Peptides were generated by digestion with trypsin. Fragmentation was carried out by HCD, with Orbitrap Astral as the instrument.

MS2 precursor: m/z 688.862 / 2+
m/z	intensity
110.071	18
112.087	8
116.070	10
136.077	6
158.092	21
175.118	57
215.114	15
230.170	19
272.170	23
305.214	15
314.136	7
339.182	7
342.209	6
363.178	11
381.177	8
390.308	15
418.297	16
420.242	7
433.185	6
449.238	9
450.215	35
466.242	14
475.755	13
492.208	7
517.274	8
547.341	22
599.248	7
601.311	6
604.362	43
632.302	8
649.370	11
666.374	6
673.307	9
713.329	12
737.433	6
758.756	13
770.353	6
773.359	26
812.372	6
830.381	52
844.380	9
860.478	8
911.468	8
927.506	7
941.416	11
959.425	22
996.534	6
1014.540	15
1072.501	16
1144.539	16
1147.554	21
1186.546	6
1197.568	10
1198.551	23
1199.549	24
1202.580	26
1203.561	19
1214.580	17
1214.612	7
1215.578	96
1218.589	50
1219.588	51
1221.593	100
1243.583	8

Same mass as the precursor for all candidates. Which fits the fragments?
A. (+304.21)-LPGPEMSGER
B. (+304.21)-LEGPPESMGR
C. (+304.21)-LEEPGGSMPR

The answer is (+304.21)-LEGPPESMGR, option B. Ion matches (b and y): 3 for A, 11 for B and 6 for C.

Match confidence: 0.99
Annotation:
y1: 175.118
y3: 363.178
y4: 450.215
y7: 773.359
y8: 830.381
y9: 959.425
b1: 418.297
b2: 547.341
b3: 604.362
b6: 927.506
b7: 1014.540
y1-NH3: 158.092
y2-NH3: 215.114
y4-NH3: 433.185
y8-H2O: 812.372
y9-H2O: 941.416
b7-H2O: 996.534
a1: 390.308
internal PES: 314.136
internal EGPP: 381.177
internal PPESMG: 599.248
imm(R-NH3): 112.087
intact tag: 305.214